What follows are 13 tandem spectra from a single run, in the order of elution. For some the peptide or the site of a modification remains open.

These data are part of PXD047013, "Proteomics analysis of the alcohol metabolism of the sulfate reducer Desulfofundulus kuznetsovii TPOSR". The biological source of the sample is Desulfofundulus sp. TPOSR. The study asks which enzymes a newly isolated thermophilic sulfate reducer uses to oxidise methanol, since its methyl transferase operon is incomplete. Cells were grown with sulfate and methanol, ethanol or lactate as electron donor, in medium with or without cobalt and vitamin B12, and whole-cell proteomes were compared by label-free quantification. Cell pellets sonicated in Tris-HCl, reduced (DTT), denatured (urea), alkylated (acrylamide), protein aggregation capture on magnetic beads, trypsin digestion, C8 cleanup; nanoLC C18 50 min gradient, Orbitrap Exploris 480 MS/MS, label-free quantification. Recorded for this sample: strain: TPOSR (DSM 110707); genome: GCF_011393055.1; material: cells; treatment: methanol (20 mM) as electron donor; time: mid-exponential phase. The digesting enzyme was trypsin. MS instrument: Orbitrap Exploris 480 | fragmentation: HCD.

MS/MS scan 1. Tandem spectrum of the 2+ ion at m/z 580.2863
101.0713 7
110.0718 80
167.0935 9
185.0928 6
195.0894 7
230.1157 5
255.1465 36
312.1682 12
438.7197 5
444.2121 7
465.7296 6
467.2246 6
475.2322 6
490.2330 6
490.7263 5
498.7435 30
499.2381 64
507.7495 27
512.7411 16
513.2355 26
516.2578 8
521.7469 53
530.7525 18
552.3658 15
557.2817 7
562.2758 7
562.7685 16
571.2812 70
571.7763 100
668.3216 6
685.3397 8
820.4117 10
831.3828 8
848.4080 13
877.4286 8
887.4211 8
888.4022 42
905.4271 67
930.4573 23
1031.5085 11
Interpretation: QTGGRGQYGHV
Reliability: confident
Calculated monoisotopic mass: 1158.5530 Da | Precursor mass error: +4.3 ppm | Explained intensity: 79% | Precursor neutral mass: 1158.558 Da | Order not shown by the fragments: G3-G6
Assigned peaks: 255.1465 -> y2; 312.1682 -> y3; 475.2322 -> y4; 930.4573 -> y9; 465.7296 -> y9^2+; 1031.5085 -> y10; 516.2578 -> y10^2+; 230.1157 -> b2; 557.2817 -> b6; 685.3397 -> b7; 848.4080 -> b8; 905.4271 -> b9; 521.7469 -> b10^2+; 507.7495 -> y10-NH3^2+; 668.3216 -> b7-NH3; 831.3828 -> b8-NH3; 887.4211 -> b9-H2O; 888.4022 -> b9-NH3; 444.2121 -> b9-H2O^2+; 512.7411 -> b10-H2O^2+; 513.2355 -> b10-NH3^2+; 101.0713 -> a1; 820.4117 -> a8; 877.4286 -> a9; 571.2812 -> precursor-H2O^2+; 571.7763 -> precursor-NH3^2+; 167.0935 -> int. GH-CO; 195.0894 -> int. GH; 110.0718 -> immonium H

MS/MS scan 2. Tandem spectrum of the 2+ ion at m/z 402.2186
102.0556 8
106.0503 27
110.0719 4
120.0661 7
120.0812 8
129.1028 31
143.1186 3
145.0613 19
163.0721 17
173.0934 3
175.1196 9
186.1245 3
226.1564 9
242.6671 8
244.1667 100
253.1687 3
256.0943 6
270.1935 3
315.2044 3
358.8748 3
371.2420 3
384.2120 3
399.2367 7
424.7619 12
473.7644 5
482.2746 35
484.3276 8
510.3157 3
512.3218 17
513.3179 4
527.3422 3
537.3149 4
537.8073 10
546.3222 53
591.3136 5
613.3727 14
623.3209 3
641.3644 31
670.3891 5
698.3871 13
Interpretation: IREIEGS
Reliability: probable
Calculated monoisotopic mass: 802.4185 Da | Precursor mass error: +5.2 ppm | Explained intensity: 34% | Precursor neutral mass: 802.423 Da | Order not shown by the fragments: I1-R2
Assigned peaks: 106.0503 -> y1; 163.0721 -> y2; 270.1935 -> b2; 399.2367 -> b3; 512.3218 -> b4; 641.3644 -> b5; 698.3871 -> b6; 145.0613 -> y2-H2O; 253.1687 -> b2-NH3; 371.2420 -> a3; 484.3276 -> a4; 613.3727 -> a5; 670.3891 -> a6; 102.0556 -> immonium E

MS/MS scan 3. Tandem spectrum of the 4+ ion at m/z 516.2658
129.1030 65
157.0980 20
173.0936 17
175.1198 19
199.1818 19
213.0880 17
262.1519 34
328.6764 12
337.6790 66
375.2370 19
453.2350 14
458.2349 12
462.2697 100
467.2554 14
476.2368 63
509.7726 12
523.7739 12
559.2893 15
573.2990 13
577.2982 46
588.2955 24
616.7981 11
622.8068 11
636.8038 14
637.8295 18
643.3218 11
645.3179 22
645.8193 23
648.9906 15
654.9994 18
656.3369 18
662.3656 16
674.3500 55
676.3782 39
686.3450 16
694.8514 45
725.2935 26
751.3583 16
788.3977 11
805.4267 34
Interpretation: VGSAESHKHVLENPDSISR
Reliability: confident
Calculated monoisotopic mass: 2061.0239 Da | Precursor mass error: +4.9 ppm | Explained intensity: 58% | Precursor neutral mass: 2061.034 Da | Order not shown by the fragments: S3-E12
Assigned peaks: 175.1198 -> y1; 262.1519 -> y2; 375.2370 -> y3; 462.2697 -> y4; 577.2982 -> y5; 674.3500 -> y6; 337.6790 -> y6^2+; 788.3977 -> y7; 654.9994 -> y18^3+; 157.0980 -> b2; 637.8295 -> b12^2+; 694.8514 -> b13^2+; 559.2893 -> y5-H2O; 656.3369 -> y6-H2O; 328.6764 -> y6-H2O^2+; 686.3450 -> b13-NH3^2+; 129.1030 -> a2; 213.0880 -> int. PD

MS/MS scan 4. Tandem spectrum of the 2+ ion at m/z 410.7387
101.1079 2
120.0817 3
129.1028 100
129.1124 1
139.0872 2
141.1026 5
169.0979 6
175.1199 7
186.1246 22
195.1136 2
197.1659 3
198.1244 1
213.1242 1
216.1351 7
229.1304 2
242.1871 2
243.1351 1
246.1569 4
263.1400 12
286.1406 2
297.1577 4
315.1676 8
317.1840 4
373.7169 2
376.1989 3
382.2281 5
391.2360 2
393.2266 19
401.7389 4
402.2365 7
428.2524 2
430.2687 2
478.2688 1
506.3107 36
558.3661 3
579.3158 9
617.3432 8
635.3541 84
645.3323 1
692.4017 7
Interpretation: GKELFAR
Reliability: probable
Could also be: GKEIFAR (unlikely)
The I/L forms fit the peaks equally well.
Calculated monoisotopic mass: 819.4603 Da | Precursor mass error: +3.1 ppm | Explained intensity: 56% | Precursor neutral mass: 819.463 Da | Order not shown by the fragments: none
Assigned peaks, taking the likeliest candidate: 175.1199 -> y1; 246.1569 -> y2; 393.2266 -> y3; 506.3107 -> y4; 635.3541 -> y5; 382.2281 -> y6^2+; 186.1246 -> b2; 315.1676 -> b3; 428.2524 -> b4; 229.1304 -> y2-NH3; 376.1989 -> y3-NH3; 617.3432 -> y5-H2O; 373.7169 -> y6-NH3^2+; 169.0979 -> b2-NH3; 297.1577 -> b3-H2O; 243.1351 -> int. EL; 101.1079 -> immonium K; 120.0817 -> immonium F; 129.1124 -> immonium R

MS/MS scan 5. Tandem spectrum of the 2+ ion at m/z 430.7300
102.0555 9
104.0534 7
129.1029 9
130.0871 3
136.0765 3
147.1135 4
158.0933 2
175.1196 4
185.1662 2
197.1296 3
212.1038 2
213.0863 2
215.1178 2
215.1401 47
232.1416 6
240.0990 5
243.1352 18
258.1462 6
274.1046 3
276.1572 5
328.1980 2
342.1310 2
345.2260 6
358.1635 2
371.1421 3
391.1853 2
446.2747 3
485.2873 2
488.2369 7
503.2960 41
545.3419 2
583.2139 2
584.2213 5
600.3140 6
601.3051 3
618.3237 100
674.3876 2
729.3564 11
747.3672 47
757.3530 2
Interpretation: LEDGTLGR
Reliability: confident
Calculated monoisotopic mass: 859.4399 Da | Precursor mass error: +6.4 ppm | Explained intensity: 79% | Precursor neutral mass: 859.445 Da | Order not shown by the fragments: none
Assigned peaks: 175.1196 -> y1; 232.1416 -> y2; 345.2260 -> y3; 446.2747 -> y4; 503.2960 -> y5; 618.3237 -> y6; 747.3672 -> y7; 243.1352 -> b2; 358.1635 -> b3; 158.0933 -> y1-NH3; 215.1178 -> y2-NH3; 328.1980 -> y3-NH3; 485.2873 -> y5-H2O; 600.3140 -> y6-H2O; 729.3564 -> y7-H2O; 215.1401 -> a2; 274.1046 -> int. DGT; 102.0555 -> immonium E

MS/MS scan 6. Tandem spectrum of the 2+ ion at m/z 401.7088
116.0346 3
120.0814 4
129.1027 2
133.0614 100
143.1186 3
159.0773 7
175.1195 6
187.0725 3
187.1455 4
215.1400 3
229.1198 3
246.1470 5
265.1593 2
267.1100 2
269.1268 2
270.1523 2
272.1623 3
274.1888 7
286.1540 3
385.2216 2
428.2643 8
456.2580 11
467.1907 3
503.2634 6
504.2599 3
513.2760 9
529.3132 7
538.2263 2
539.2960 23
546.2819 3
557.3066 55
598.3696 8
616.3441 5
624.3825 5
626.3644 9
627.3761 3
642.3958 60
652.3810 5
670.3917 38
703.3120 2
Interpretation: DALNDVR
Reliability: possible
Precursor neutral mass: 801.403 Da
Assigned peaks: 175.1195 -> y1; 274.1888 -> y2; 503.2634 -> y4; 616.3441 -> y5; 187.0725 -> b2; 159.0773 -> a2; 272.1623 -> a3

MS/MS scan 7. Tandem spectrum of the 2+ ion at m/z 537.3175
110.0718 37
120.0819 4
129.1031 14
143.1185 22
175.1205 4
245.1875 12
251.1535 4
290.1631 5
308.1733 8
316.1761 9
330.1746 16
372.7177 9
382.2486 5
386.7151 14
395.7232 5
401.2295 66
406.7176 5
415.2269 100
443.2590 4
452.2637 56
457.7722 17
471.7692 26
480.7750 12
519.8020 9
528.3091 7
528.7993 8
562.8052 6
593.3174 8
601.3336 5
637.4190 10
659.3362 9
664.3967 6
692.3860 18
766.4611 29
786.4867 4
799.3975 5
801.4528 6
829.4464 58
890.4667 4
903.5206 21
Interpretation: GIHERVHIL
Reliability: confident
Calculated monoisotopic mass: 1072.6142 Da | Precursor mass error: +5.8 ppm | Explained intensity: 68% | Precursor neutral mass: 1072.620 Da | Order not shown by the fragments: G1-I2
Assigned peaks: 245.1875 -> y2; 382.2486 -> y3; 637.4190 -> y5; 766.4611 -> y6; 903.5206 -> y7; 452.2637 -> y7^2+; 308.1733 -> b3; 593.3174 -> b5; 692.3860 -> b6; 829.4464 -> b7; 415.2269 -> b7^2+; 471.7692 -> b8^2+; 443.2590 -> y7-H2O^2+; 290.1631 -> b3-H2O; 406.7176 -> b7-NH3^2+; 143.1185 -> a2; 664.3967 -> a6; 801.4528 -> a7; 528.3091 -> precursor-H2O^2+; 528.7993 -> precursor-NH3^2+; 251.1535 -> int. IH; 110.0718 -> immonium H

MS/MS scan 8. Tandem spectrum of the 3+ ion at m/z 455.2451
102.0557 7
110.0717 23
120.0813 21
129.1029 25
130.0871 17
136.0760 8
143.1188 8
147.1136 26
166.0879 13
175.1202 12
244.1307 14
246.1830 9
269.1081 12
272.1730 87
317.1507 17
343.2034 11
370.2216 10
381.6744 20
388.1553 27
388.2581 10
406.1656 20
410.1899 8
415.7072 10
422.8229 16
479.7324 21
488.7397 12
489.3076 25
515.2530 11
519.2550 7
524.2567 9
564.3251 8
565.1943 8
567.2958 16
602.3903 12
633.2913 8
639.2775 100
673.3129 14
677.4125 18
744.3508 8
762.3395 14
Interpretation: HMHLNEITAAVK
Reliability: confident
Calculated monoisotopic mass: 1362.7078 Da | Precursor mass error: +4.1 ppm | Explained intensity: 48% | Precursor neutral mass: 1362.713 Da | Order not shown by the fragments: H1-M2
Assigned peaks: 147.1136 -> y1; 246.1830 -> y2; 388.2581 -> y4; 489.3076 -> y5; 602.3903 -> y6; 269.1081 -> b2; 406.1656 -> b3; 519.2550 -> b4; 633.2913 -> b5; 317.1507 -> b5^2+; 762.3395 -> b6; 381.6744 -> b6^2+; 488.7397 -> b8^2+; 524.2567 -> b9^2+; 129.1029 -> y1-H2O; 130.0871 -> y1-NH3; 388.1553 -> b3-H2O; 479.7324 -> b8-H2O^2+; 515.2530 -> b9-H2O^2+; 244.1307 -> int. TAA; 102.0557 -> immonium E; 110.0717 -> immonium H

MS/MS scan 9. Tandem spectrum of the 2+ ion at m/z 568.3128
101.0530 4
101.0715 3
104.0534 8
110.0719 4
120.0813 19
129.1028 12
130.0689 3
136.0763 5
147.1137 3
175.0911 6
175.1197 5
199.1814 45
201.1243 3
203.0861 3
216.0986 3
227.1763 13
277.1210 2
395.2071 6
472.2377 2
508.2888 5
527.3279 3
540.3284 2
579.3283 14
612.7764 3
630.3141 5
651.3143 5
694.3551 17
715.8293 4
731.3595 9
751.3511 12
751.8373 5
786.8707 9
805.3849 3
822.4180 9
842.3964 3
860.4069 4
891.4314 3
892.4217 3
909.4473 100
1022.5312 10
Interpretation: IISQDALGYR
Reliability: confident
Calculated monoisotopic mass: 1134.6033 Da | Precursor mass error: +6.8 ppm | Explained intensity: 65% | Precursor neutral mass: 1134.611 Da | Order not shown by the fragments: G8-Y9
Assigned peaks: 175.1197 -> y1; 395.2071 -> y3; 508.2888 -> y4; 579.3283 -> y5; 694.3551 -> y6; 822.4180 -> y7; 909.4473 -> y8; 1022.5312 -> y9; 227.1763 -> b2; 805.3849 -> y7-NH3; 891.4314 -> y8-H2O; 892.4217 -> y8-NH3; 199.1814 -> a2; 201.1243 -> int. IS; 216.0986 -> int. SQ; 101.0715 -> immonium Q; 136.0763 -> immonium Y

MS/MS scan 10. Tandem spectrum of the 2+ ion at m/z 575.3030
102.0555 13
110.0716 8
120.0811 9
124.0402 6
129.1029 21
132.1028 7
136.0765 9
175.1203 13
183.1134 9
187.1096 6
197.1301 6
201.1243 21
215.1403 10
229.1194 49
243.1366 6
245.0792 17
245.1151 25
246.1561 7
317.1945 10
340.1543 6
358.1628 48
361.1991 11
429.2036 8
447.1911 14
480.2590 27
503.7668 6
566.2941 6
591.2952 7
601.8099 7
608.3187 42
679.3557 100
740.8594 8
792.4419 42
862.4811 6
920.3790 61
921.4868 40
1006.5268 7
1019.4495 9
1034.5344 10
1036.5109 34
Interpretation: LDELAQYAAR
Reliability: confident
Calculated monoisotopic mass: 1148.5826 Da | Precursor mass error: +7.7 ppm | Explained intensity: 69% | Precursor neutral mass: 1148.591 Da | Order not shown by the fragments: none
Assigned peaks: 175.1203 -> y1; 246.1561 -> y2; 317.1945 -> y3; 480.2590 -> y4; 608.3187 -> y5; 679.3557 -> y6; 792.4419 -> y7; 921.4868 -> y8; 1036.5109 -> y9; 229.1194 -> b2; 358.1628 -> b3; 591.2952 -> y5-NH3; 340.1543 -> b3-H2O; 201.1243 -> a2; 566.2941 -> precursor-H2O^2+; 215.1403 -> int. EL-CO; 243.1366 -> int. EL; 245.0792 -> int. DE; 429.2036 -> int. DELA; 102.0555 -> immonium E; 136.0765 -> immonium Y

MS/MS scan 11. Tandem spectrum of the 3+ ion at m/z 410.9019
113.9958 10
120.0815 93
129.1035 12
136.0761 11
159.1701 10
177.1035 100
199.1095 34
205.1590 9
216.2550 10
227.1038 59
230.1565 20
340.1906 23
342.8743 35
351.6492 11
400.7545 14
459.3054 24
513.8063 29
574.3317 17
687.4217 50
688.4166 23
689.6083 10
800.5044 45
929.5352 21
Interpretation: GFPEILDGRVK
Reliability: confident
Calculated monoisotopic mass: 1229.6768 Da | Precursor mass error: +5.7 ppm | Explained intensity: 81% | Precursor neutral mass: 1229.684 Da | Order not shown by the fragments: G1-F2, G8-K11
Assigned peaks: 459.3054 -> y4; 230.1565 -> y4^2+; 574.3317 -> y5; 687.4217 -> y6; 800.5044 -> y7; 400.7545 -> y7^2+; 929.5352 -> y8; 513.8063 -> y9^2+; 129.1035 -> y1-H2O; 177.1035 -> a2; 199.1095 -> int. PE-CO; 227.1038 -> int. PE; 340.1906 -> int. PEI; 120.0815 -> immonium F

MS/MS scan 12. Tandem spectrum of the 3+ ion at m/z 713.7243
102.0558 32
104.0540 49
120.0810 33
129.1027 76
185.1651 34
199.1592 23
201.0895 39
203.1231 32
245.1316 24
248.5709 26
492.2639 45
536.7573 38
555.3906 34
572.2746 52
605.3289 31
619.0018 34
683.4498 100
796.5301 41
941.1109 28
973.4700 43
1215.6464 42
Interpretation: TFETYTRNTLDLAAVPVVK isolated at M+1
Reliability: possible
Could also be: MVTSPDEAAAVAAEIGAPVVIK (unlikely)
More than one sequence is compatible with the scan.
Precursor neutral mass: 2138.151 Da (M+1 peak)
Assigned peaks, taking the likeliest candidate: 683.4498 -> y7; 796.5301 -> y8; 129.1027 -> y1-H2O; 102.0558 -> immonium E; 120.0810 -> immonium F

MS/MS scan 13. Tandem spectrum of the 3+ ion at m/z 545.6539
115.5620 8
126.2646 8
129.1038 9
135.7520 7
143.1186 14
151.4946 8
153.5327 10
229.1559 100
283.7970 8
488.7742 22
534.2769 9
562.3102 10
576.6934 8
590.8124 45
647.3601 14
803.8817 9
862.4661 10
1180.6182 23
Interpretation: IHRDNLINFGILPI
Reliability: possible
Could also be: IHRDNLINFGILPL (unlikely)
The I/L forms fit the peaks equally well.
Precursor neutral mass: 1633.940 Da
Assigned peaks, taking the likeliest candidate: 229.1559 -> y2; 488.7742 -> b8^2+; 562.3102 -> b9^2+; 1180.6182 -> b10; 590.8124 -> b10^2+; 647.3601 -> b11^2+